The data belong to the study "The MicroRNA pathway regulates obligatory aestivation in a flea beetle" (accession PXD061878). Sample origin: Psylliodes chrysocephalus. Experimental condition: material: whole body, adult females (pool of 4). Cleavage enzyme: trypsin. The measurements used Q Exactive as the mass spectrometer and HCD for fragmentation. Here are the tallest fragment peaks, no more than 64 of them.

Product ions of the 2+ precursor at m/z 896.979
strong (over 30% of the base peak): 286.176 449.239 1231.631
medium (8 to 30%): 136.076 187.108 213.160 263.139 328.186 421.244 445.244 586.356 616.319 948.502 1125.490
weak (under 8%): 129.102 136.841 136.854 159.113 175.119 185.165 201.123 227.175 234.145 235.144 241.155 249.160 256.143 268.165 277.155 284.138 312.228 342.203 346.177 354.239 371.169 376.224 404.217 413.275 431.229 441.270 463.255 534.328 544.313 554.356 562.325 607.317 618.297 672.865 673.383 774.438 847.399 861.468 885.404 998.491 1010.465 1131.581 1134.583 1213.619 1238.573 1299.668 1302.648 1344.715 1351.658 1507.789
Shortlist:
- SVVYIPWSSTSPAALSK [99%]
Modified residues: none
Molecular formula: C83H129N19O25
Matched intensity: 75%
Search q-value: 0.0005
Taxon: Psylliodes chrysocephalus
Peak assignments: 234.15 = y2 +SK | 586.36 = y6 | 673.38 = y7 +S | 774.44 = y8 +T | 861.47 = y9 +S | 948.50 = y10 +S | 1134.58 = y11 +W | 1231.63 = y12 +P | 616.32 = y12++ | 1344.72 = y13 +I | 672.87 = y13++ | 1507.79 = y14 +Y | 187.11 = b2 +SV | 286.18 = b3 +V | 449.24 = b4 +Y | 562.33 = b5 +I | 129.10 = y1-H2O | 1213.62 = y12-H2O | 607.32 = y12-H2O++ | 268.17 = b3-H2O | 431.23 = b4-H2O | 544.31 = b5-H2O | 159.11 = a2 | 421.24 = a4 | 534.33 = a5 | 201.12 = internal LS | 235.14 = internal VY-CO | 249.16 = internal YI-CO | 256.14 = internal PW-CO | 263.14 = internal VY | 277.16 = internal YI | 284.14 = internal PW | 371.17 = internal PWS | 376.22 = internal VYI | 136.08 = Imm-Y